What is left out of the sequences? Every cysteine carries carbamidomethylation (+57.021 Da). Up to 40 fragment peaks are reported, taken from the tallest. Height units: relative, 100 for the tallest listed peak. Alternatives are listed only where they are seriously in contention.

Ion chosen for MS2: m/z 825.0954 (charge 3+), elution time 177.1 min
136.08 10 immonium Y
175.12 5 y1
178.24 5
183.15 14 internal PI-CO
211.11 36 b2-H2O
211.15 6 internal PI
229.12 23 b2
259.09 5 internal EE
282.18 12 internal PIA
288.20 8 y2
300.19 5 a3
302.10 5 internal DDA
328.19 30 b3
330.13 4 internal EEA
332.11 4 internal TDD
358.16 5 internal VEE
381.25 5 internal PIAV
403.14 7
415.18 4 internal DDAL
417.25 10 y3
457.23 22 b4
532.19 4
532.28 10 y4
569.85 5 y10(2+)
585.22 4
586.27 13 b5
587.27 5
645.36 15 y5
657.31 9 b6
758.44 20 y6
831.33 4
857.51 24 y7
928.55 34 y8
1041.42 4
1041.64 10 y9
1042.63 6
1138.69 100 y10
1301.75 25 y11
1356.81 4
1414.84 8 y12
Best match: [+42.0106]-SVVEEATDDALYPIAVLIDELR, 0.99
Modifications: acetylation on the N-terminus | Formula: C110H177N25O39 | Theoretical neutral mass: 2472.2636 Da | Error: +0.3 ppm | Intensity explained: 92% | Backbone bonds with an ion: 17 of 21 | Protein: Probable serine/threonine-protein phosphatase PP2A regulatory subunit (paa-1, Q09543) | Protein positions: 2-23 | Species: Caenorhabditis elegans | Neutral mass: 2472.264 Da | Stretches of unproven order: S1-V2, T7-A10

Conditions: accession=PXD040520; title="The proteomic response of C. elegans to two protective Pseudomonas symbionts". organism=Caenorhabditis elegans. Protease for the digest: trypsin. Instrument used: Orbitrap Fusion Lumos. Fragmentation used: HCD.